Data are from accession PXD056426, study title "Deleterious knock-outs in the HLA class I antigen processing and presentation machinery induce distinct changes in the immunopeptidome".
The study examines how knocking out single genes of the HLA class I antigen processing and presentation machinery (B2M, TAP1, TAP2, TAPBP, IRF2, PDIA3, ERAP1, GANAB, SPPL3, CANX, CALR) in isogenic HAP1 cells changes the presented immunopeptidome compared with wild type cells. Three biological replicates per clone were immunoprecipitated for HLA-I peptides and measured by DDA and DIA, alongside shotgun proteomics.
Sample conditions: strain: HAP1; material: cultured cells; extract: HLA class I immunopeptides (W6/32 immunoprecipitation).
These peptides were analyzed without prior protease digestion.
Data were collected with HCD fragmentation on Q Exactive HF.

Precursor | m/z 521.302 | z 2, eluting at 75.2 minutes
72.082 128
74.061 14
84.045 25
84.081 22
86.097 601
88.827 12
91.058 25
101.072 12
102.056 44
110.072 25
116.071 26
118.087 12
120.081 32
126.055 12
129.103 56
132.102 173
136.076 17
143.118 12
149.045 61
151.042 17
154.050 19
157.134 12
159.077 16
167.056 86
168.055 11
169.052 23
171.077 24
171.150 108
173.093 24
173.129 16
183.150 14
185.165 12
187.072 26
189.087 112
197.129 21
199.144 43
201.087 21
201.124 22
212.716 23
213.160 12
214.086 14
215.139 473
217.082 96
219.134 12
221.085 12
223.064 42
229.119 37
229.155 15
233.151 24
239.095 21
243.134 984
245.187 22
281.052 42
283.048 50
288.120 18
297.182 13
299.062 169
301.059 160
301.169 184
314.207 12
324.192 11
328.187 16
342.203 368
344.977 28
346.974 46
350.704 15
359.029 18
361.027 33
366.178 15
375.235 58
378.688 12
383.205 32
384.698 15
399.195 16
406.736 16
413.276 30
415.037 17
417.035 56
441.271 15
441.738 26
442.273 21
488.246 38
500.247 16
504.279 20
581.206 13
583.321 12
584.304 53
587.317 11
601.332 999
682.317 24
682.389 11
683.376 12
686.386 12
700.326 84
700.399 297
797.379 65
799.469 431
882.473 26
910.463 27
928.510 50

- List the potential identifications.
  LEVVPERSL
Confidence in the match: 99%

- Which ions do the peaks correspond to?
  {"Imm-V": 72.082, "Imm-E-H2O": 84.045, "Imm-L/I": 86.097, "Imm-E": 102.056, "y1": 132.102, "internal VV-CO": 171.150, "internal VP": 197.129, "internal VV": 199.144, "y2-H2O": 201.124, "a2": 215.139, "y2": 219.134, "internal EV": 229.119, "b2": 243.134, "y5++": 301.169, "a3": 314.207, "b3-H2O": 324.192, "internal EVV": 328.187, "b3": 342.203, "y6++": 350.704, "y3": 375.235, "internal PER": 383.205, "a4": 413.276, "b4": 441.271, "y4": 504.279, "y5-H2O": 583.321, "y5-NH3": 584.304, "y5": 601.332, "y6-H2O": 682.389, "y6-NH3": 683.376, "y6": 700.399, "y7": 799.469, "y8": 928.510}

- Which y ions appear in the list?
  y1, y2, y3, y4, y5, y6, y7 and y8.